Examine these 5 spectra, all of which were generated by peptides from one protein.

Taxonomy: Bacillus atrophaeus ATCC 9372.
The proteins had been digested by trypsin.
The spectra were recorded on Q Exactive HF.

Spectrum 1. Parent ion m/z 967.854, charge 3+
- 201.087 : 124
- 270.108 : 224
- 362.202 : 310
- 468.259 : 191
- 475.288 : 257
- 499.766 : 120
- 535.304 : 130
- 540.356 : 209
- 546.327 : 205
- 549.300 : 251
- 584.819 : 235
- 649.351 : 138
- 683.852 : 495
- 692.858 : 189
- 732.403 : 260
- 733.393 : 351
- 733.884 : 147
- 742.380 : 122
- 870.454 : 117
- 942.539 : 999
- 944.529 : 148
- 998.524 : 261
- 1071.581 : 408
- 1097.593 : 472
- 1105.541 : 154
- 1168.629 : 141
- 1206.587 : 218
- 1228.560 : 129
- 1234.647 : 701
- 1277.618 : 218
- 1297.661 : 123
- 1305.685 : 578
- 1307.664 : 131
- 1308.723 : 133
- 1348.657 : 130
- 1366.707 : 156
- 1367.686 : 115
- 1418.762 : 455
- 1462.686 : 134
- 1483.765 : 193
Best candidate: KGLAGLSQDQVAESVIAYEPIWAIGTGK
Confidence: high
Lower-ranked matches: none in contention
Fragment annotation:
- y4, 362.202
- y5, 475.288
- y6, 546.327
- y7, 732.403
- y9, 942.539
- y10, 1071.581
- y11, 1234.647
- y12, 1305.685
- y13, 1418.762
- b6, 540.356
- b10, 998.524
- b10++, 499.766
- b11, 1097.593
- b11++, 549.300
- b12, 1168.629
- b12++, 584.819
- b13, 1297.661
- b14++, 692.858
- b15, 1483.765
- b15++, 742.380
- b14-H2O, 1366.707
- b14-NH3, 1367.686
- b14-H2O++, 683.852
- b15-H2O++, 733.393
- b15-NH3++, 733.884
- int(AE), 201.087
- int(PIWA), 468.259

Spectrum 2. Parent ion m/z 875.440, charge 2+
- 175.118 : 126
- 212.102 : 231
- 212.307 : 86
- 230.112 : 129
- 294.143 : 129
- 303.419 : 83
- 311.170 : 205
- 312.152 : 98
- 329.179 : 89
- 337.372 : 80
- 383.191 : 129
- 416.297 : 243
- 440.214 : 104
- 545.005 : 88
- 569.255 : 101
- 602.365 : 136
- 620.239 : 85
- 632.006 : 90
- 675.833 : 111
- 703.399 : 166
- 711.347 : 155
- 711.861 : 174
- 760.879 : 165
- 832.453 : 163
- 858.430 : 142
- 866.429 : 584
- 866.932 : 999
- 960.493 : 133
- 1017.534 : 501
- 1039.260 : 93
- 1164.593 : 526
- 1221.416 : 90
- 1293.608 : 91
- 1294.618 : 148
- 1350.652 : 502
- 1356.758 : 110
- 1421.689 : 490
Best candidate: QTVAGEFGQETADKLR
Confidence: high
Lower-ranked matches: none in contention
Fragment annotation:
- y1, 175.118
- y3, 416.297
- y5, 602.365
- y6, 703.399
- y7, 832.453
- y8, 960.493
- y9, 1017.534
- y10, 1164.593
- y12, 1350.652
- y12++, 675.833
- y13, 1421.689
- y13++, 711.347
- y14++, 760.879
- b2, 230.112
- b3, 329.179
- b2-H2O, 212.102
- b3-H2O, 311.170
- b3-NH3, 312.152
- b4-NH3, 383.191
- b5-NH3, 440.214
- b6-NH3, 569.255
- parent-H2O++, 866.429
- parent-NH3++, 866.932

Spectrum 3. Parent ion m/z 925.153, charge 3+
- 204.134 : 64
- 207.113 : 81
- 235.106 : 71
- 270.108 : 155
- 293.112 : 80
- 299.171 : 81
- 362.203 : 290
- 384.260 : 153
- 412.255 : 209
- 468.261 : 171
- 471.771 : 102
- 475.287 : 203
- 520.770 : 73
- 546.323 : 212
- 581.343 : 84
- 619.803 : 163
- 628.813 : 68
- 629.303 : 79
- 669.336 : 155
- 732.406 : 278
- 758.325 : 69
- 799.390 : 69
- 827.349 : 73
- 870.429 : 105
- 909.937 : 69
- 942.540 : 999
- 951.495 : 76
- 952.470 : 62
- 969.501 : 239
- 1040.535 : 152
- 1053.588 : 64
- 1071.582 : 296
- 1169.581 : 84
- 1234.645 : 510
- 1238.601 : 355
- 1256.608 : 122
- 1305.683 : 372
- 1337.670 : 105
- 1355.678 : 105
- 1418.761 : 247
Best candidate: GLAGLSQDQVAESVIAYEPIWAIGTGK
Confidence: high
Lower-ranked matches: none in contention
Fragment annotation:
- y2, 204.134
- y4, 362.203
- y5, 475.287
- y6, 546.323
- y7, 732.406
- y9, 942.540
- y9++, 471.771
- y10, 1071.582
- y11, 1234.645
- y12, 1305.683
- y13, 1418.761
- b4, 299.171
- b5, 412.255
- b9, 870.429
- b10, 969.501
- b11, 1040.535
- b12, 1169.581
- b13, 1256.608
- b14, 1355.678
- b10-H2O, 951.495
- b10-NH3, 952.470
- b13-H2O, 1238.601
- b14-H2O, 1337.670
- a5, 384.260
- int(AY-CO), 207.113
- int(AY), 235.106
- int(YE), 293.112
- int(PIWA), 468.261
- int(PIWAI), 581.343

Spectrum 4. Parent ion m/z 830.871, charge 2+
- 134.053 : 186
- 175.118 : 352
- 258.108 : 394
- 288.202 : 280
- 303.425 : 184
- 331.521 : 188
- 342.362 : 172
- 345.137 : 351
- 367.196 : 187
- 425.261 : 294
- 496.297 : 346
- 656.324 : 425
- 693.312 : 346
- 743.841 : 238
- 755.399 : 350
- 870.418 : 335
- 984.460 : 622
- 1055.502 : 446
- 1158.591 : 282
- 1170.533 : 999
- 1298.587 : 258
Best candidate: SSTSQDANDVC(cam)AHIR
Confidence: high
Lower-ranked matches: none in contention
Fragment annotation:
- y1, 175.118
- y2, 288.202
- y3, 425.261
- y4, 496.297
- y5, 656.324
- y6, 755.399
- y7, 870.418
- y8, 984.460
- y9, 1055.502
- y10, 1170.533
- y11, 1298.587
- y12++, 693.312
- y13++, 743.841
- b3-H2O, 258.108
- b4-H2O, 345.137

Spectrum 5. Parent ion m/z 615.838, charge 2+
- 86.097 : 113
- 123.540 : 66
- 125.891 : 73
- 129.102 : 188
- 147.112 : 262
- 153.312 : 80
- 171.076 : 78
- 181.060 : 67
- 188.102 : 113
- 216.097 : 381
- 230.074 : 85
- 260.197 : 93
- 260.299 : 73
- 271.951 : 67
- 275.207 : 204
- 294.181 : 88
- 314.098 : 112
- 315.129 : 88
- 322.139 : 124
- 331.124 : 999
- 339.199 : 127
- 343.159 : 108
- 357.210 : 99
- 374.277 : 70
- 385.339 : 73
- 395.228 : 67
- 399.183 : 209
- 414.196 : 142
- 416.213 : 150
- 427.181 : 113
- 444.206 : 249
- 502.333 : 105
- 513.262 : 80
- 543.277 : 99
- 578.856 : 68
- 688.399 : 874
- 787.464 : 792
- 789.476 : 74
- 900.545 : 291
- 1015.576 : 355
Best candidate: TNDLVADQVKK
Confidence: high
Lower-ranked matches: none in contention
Fragment annotation:
- y1, 147.112
- y2, 275.207
- y3, 374.277
- y4, 502.333
- y6, 688.399
- y7, 787.464
- y8, 900.545
- y9, 1015.576
- b2, 216.097
- b3, 331.124
- b4, 444.206
- b5, 543.277
- y1-H2O, 129.102
- b3-NH3, 314.098
- b4-NH3, 427.181
- a2, 188.102
- a4, 416.213
- int(ADQ), 315.129
- int(NDL), 343.159
- int(VADQ), 414.196
- imm L/I, 86.097

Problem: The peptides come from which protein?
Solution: Triosephosphate isomerase (tpiA, A0ABM5M187).

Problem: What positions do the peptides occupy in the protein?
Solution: TNDLVADQVKK (139-149), KGLAGLSQDQVAESVIAYEPIWAIGTGK (149-176), GLAGLSQDQVAESVIAYEPIWAIGTGK (150-176), SSTSQDANDVCAHIR (177-191), QTVAGEFGQETADKLR (192-207).

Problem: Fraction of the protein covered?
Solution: The peptides include 69 of the 253 residues of the protein (27%).